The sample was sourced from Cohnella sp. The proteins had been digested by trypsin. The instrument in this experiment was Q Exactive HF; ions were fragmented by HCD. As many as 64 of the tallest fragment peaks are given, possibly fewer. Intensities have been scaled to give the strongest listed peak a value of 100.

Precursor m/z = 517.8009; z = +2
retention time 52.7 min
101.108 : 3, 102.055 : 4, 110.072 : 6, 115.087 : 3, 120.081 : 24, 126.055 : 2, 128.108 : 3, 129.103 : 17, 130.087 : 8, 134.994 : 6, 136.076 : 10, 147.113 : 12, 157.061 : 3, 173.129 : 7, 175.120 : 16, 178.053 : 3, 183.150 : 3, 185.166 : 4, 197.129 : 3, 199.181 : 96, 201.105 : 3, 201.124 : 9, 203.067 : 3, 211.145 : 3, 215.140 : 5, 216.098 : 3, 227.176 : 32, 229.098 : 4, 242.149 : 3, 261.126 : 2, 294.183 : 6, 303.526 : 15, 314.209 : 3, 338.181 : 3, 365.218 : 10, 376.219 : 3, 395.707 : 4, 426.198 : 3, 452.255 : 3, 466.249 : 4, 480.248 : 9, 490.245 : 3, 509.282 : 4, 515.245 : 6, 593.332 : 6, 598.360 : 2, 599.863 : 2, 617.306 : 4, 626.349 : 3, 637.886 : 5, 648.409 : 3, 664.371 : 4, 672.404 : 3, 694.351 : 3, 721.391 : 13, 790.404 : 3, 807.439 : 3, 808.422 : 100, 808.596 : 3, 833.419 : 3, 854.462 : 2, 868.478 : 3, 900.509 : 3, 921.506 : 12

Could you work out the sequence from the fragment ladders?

For precursor m/z 517.8009 and charge 2+: neutral mass 1033.587 Da.

y ladder as read from the C-terminus, with water plus a proton (19.018) as the base:
y1 147.113: +128.095 = K
y2 294.183: +147.070 = F
y3 365.218: +71.035 = A
y4 480.248: +115.030 = D
y5 593.332: +113.084 = L/I
y6 664.371: +71.039 = A
y7 721.391: +57.020 = G
y8 808.422: +87.031 = S
y9 921.506: +113.084 = L/I
MH+ - last y ion: 113.09 = L/I

With a proton (1.007) as the starting point, the b ladder from the N-terminus reads:
b2 227.176: +226.169 = tentatively L/I + L/I
b3 314.209: +87.033 = S

Match = LLSGALDAFK, mass (calc.) = 1033.581 Da. The mass differences alone cannot distinguish L from I.

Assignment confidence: secure, 99%
Ion assignments:
y1: 147.11
y2: 294.18
y3: 365.22
y4: 480.25
y5: 593.33
y6: 664.37
y7: 721.39
y8: 808.42
y9: 921.51
b2: 227.18
b3: 314.21
y1-H2O: 129.10
y1-NH3: 130.09
y8-H2O: 790.40
y8-H2O 2+: 395.71
y9-H2O 2+: 452.26
a2: 199.18
parent-NH3 2+: 509.28
int. LS-CO: 173.13
int. LS: 201.12
int. SGA: 216.10
int. GAL: 242.15
K immonium: 101.11
F immonium: 120.08